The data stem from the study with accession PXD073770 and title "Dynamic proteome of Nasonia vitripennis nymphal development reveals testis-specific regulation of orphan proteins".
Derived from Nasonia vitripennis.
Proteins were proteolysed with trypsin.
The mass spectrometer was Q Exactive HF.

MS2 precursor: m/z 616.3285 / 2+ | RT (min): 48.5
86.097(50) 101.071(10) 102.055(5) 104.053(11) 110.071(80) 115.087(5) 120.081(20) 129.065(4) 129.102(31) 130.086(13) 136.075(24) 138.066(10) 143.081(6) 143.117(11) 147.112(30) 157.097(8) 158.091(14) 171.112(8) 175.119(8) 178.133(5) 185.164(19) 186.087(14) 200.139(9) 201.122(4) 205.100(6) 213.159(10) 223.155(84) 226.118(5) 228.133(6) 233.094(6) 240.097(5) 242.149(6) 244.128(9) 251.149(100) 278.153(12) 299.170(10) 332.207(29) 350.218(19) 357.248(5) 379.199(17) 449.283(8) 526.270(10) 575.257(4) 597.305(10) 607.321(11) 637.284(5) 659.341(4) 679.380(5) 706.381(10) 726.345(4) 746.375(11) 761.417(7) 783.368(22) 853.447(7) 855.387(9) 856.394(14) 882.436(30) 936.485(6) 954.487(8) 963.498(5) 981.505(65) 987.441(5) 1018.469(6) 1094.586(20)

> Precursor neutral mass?
It comes to 1230.642 Da, via (m/z − 1.00728) × 2.

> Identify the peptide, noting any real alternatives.
HLVVGEAFTMK (prob. 99%)

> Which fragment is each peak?
86.10 = L/I immonium | 102.06 = E immonium | 104.05 = M immonium | 110.07 = H immonium | 120.08 = F immonium | 129.10 = y1-H2O | 130.09 = y1-NH3 | 147.11 = y1 | 157.10 = VG internal | 185.16 = LV-CO internal | 205.10 = TM-CO internal | 213.16 = LV internal | 223.16 = a2 | 233.09 = TM internal | 251.15 = b2 | 278.15 = y2 | 332.21 = b3-H2O | 350.22 = b3 | 379.20 = y3 | 449.28 = b4 | 526.27 = y4 | 597.31 = y5 | 607.32 = parent-H2O++ | 706.38 = b7 | 726.35 = y6 | 783.37 = y7 | 853.45 = b8 | 882.44 = y8 | 936.49 = b9-H2O | 963.50 = y9-H2O | 981.51 = y9 | 1094.59 = y10

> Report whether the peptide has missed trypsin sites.
The peptide contains none.

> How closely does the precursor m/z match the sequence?
We calculate m/z 616.3288, so the error is -0.5 ppm.